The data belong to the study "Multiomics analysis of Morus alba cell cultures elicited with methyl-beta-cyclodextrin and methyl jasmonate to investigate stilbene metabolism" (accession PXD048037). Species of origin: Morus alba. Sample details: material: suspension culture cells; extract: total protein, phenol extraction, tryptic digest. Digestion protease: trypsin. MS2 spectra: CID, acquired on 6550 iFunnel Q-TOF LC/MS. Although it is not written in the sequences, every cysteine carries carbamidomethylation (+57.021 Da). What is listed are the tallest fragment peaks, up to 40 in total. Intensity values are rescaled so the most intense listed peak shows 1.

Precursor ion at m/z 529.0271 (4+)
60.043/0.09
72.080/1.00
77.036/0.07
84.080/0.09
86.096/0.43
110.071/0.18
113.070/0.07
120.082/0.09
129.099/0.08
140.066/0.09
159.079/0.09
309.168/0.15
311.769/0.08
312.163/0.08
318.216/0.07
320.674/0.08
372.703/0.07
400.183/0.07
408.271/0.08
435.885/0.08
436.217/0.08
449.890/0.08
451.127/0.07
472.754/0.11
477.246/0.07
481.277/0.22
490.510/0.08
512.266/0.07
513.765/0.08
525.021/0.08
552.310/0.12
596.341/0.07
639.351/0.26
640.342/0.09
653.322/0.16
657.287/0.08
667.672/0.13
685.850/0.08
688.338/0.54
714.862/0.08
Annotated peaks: 72.080: immonium V | 688.338: b14(2+) | 86.096: immonium L/I | 639.351: y5 | 481.277: y3 | 110.071: immonium H | 653.322: y11-H2O(2+) | 552.310: y4 | 120.082: immonium F | 84.080: immonium K-NH3 | 60.043: immonium S | 318.216: y2
Likeliest peptide: LGAAHLGLGHFDDAVSAYK(+43.01)K
Posterior probability: 25%
Alternative assignments: LGAAHLGLGHFDDAVSAYKK(+43.01) - 10%
Positional isomers that this scan does not fully resolve.
Precursor neutral mass: 2112.079 Da